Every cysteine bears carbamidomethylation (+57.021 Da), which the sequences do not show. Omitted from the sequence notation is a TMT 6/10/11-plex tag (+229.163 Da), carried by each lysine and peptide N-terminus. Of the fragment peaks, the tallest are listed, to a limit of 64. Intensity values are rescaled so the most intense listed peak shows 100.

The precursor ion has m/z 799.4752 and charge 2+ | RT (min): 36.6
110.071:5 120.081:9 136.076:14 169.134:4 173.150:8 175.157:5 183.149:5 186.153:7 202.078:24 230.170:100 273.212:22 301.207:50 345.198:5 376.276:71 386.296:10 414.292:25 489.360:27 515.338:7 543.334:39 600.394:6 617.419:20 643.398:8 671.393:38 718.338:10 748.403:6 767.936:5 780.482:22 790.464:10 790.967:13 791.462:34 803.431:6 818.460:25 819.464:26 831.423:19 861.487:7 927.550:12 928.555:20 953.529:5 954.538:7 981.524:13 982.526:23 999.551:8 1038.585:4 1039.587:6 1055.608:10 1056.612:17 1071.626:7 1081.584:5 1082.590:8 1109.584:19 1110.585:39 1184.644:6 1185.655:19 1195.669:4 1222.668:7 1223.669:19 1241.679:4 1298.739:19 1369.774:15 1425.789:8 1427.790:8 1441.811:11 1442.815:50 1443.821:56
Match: ALEQFYQIK, probability 0.90
PTMs: only the fixed ones; Formula: C70[13C]8H122N14[15N]2O19; Error: +4.8 ppm; Share of listed intensity explained: 55%; Bond coverage: 8 of 8; Observed mass: 1596.936 Da; Peptide ends: one end was not made by the enzyme; Order not fixed by the main ion series: none
Annotation: {"120.081": "Imm-F", "136.076": "Imm-Y", "230.170": "whole tag", "273.212": "a1", "301.207": "b1", "376.276": "y1", "386.296": "a2", "414.292": "b2", "489.360": "y2", "515.338": "a3", "543.334": "b3", "600.394": "y3-17", "617.419": "y3", "643.398": "a4", "671.393": "b4", "780.482": "y4", "790.464": "precursor-18^2", "790.967": "precursor-18^2 isotope", "818.460": "b5", "819.464": "b5 isotope", "927.550": "y5", "953.529": "a6", "981.524": "b6", "1038.585": "y6-17", "1055.608": "y6", "1081.584": "a7", "1109.584": "b7", "1184.644": "y7", "1222.668": "b8"}

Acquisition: Source species: Chryseobacterium sp. P567. Sample details: strain: WX1; material: cells; time: 24 h; medium: doxycycline degradation medium. Protein digestion was performed with trypsin. Precursors were fragmented using HCD; instrument: Orbitrap Exploris 480.